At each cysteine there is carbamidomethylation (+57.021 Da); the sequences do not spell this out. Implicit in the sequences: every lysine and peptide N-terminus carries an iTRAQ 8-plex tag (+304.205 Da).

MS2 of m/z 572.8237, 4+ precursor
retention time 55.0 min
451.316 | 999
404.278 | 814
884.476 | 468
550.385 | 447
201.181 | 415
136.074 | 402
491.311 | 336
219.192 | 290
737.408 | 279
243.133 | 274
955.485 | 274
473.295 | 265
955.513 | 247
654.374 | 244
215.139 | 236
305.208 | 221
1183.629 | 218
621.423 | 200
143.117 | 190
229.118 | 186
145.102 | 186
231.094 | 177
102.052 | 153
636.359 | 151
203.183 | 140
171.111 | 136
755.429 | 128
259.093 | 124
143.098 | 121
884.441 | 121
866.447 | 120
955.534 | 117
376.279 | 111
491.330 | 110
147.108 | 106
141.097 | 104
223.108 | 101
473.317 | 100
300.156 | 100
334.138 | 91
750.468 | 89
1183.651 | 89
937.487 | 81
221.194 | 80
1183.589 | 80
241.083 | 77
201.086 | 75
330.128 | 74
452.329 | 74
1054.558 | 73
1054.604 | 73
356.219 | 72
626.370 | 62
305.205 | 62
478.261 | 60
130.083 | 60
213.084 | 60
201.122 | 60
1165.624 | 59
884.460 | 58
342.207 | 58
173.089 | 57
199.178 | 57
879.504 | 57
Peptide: VSYTEAVEILEEAVK [confident, 99%]
Calculated mass: 2287.2773 Da
Error: -5.0 ppm
Bond coverage: 13 of 14
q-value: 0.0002
Measured neutral mass: 2287.266 Da
Residues whose order the peaks leave open: none
Fragment ions: 451.316 y1, 550.385 y2, 621.423 y3, 750.468 y4, 879.504 y5, 404.278 b1, 491.311 b2, 654.374 b3, 755.429 b4, 884.460 b5, 955.513 b6, 1054.558 b7, 1183.629 b8, 473.295 b2-H2O, 636.359 b3-H2O, 737.408 b4-H2O, 866.447 b5-H2O, 937.487 b6-H2O, 1165.624 b8-H2O, 376.279 a1, 626.370 a3, 143.117 AV-CO internal, 171.111 AV internal, 201.086 EA internal, 201.122 VE-CO internal, 215.139 EI-CO internal, 229.118 VE internal, 241.083 EE-H2O internal, 243.133 EI internal, 259.093 EE internal, 300.156 EAV internal, 330.128 EEA internal, 356.219 EIL internal, 136.074 imm. Y

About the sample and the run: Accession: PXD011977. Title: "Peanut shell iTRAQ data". Organism: Arachis hypogaea. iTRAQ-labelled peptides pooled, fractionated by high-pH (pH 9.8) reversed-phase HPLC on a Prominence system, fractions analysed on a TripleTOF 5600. Recorded for this sample: run type: fraction series; material: shell; extract: high-pH reversed-phase peptide fraction; itraq channels: mixed treatment conditions. The proteins were cleaved with trypsin. The data come from TripleTOF 5600.